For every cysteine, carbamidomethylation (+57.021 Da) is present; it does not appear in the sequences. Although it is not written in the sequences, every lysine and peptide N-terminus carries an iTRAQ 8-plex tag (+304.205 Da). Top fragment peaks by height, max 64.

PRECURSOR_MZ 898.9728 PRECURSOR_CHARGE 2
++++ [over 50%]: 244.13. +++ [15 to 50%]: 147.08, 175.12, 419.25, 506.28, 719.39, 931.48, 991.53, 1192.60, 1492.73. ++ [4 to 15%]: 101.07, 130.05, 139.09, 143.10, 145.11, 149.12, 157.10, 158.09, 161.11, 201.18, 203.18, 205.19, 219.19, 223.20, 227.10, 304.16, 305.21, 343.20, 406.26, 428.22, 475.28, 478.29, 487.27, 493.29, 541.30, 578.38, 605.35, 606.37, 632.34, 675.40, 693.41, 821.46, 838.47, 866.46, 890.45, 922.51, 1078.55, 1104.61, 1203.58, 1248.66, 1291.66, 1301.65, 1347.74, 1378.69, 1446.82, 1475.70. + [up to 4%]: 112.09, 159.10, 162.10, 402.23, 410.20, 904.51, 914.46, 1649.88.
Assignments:
- 175.12: y1
- 304.16: y2
- 632.34: y5
- 931.48: y8
- 1078.55: y9
- 1192.60: y10
- 1291.66: y11
- 1378.69: y12
- 419.25: b1
- 506.28: b2
- 605.35: b3
- 719.39: b4
- 866.46: b5
- 158.09: y1-NH3
- 914.46: y8-NH3
- 478.29: a2
- 838.47: a5
- 890.45: precursor-NH3^2+
- 343.20: internal TQL
- 428.22: internal PTTQ
- 101.07: immonium Q
- 112.09: immonium R-NH3
- 305.21: whole tag
Suggested sequence: NSVNFPTTQLSER
Certainty: 99%
PTMs: only the fixed ones
Molecular formula: C70[13C]7H125N22[15N]O26
Error: -3.4 ppm
Matched intensity: 35%
Backbone bonds with an ion: 8 of 12
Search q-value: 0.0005
From protein: phosphoglycerate dehydrogenase (PTTT1_LOCUS38506, A0A8J9SD13)
Protein positions: 361-373
Protein's organism: Phaeodactylum tricornutum
Precursor neutral mass: 1795.931 Da
Order not shown by the fragments: P6-T8, Q9-S11

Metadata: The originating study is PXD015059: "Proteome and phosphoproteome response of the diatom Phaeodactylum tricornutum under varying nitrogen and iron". Source species: Phaeodactylum tricornutum. The sample: material: cells. Proteolytic enzyme: trypsin. These spectra were measured on LTQ Orbitrap Velos.